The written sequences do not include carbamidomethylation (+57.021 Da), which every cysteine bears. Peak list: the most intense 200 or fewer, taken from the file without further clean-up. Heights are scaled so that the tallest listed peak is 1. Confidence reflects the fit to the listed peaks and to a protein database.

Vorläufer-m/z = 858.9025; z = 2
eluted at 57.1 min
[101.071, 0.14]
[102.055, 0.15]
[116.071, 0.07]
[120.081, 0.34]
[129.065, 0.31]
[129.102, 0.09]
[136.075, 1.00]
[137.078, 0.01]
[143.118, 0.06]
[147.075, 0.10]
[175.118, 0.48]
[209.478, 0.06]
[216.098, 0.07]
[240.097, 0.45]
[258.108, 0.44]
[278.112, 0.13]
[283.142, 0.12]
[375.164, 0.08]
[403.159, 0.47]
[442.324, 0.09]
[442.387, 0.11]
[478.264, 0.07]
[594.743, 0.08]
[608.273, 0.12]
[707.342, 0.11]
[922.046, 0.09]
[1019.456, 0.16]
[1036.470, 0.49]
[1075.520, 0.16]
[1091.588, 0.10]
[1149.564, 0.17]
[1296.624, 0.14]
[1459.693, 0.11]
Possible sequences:
1. EQYFINNTVGNFDR	very strong
Modifications: none
Elemental formula: C76H109N21O25
Calculated mass: 1715.7903 Da
Mass error: +0.1 ppm
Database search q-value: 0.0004
Precursor neutral mass: 1715.790 Da
Residues whose order the peaks leave open: E1-Q2, N6-T8, G10-D13
Ion assignments:
m/z 136.075: Y immonium
m/z 1036.470: y9
m/z 175.118: y1
m/z 403.159: b3-H2O
m/z 240.097: b2-H2O
m/z 258.108: b2
m/z 120.081: F immonium
m/z 1149.564: y10
m/z 1019.456: y9-NH3
m/z 102.055: a1
m/z 1296.624: y11
m/z 101.071: Q immonium
m/z 608.273: y5
m/z 1459.693: y12
m/z 707.342: y6
m/z 216.098: internal NT
m/z 137.078: Y immonium isotope

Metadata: Sample conditions: material: cell pellet. Proteolysis was carried out with trypsin. The mass spectrometer was Q Exactive.